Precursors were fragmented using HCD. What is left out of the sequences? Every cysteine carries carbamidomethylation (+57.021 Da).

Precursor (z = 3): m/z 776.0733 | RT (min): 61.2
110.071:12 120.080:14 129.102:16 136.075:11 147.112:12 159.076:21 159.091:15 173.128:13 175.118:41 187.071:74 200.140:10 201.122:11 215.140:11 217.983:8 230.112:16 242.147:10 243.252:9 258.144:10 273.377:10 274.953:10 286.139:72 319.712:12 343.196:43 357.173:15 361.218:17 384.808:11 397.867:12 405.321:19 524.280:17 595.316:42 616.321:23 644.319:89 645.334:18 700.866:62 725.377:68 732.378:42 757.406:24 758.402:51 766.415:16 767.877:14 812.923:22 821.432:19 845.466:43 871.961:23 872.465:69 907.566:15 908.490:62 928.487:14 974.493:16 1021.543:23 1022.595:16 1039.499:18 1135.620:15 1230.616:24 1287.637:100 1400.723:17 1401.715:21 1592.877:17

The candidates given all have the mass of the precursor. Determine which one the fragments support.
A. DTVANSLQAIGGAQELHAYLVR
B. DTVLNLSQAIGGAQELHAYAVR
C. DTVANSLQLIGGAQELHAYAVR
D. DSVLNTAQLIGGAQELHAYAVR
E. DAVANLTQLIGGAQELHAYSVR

E

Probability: 0.99
Matched peaks: y1 175.118 | y3 361.218 | y4 524.280 | y5 595.316 | y6 732.378 | y7 845.466 | y8 974.493 | y11 1230.616 | y12 1287.637 | y12²⁺ 644.319 | y13 1400.723 | y13²⁺ 700.866 | y14²⁺ 757.406 | y15²⁺ 821.432 | y16²⁺ 871.961 | y17²⁺ 928.487 | b2 187.071 | b3 286.139 | b4 357.173 | y15-NH3²⁺ 812.923 | b9-H2O 908.490 | b12-H2O 1135.620 | a2 159.076 | a3 258.144 | int LT 215.140 | int TQ 230.112 | int QL 242.147 | int LTQ 343.196 | immonium H 110.071 | immonium Y 136.075 | y13 13C 1401.715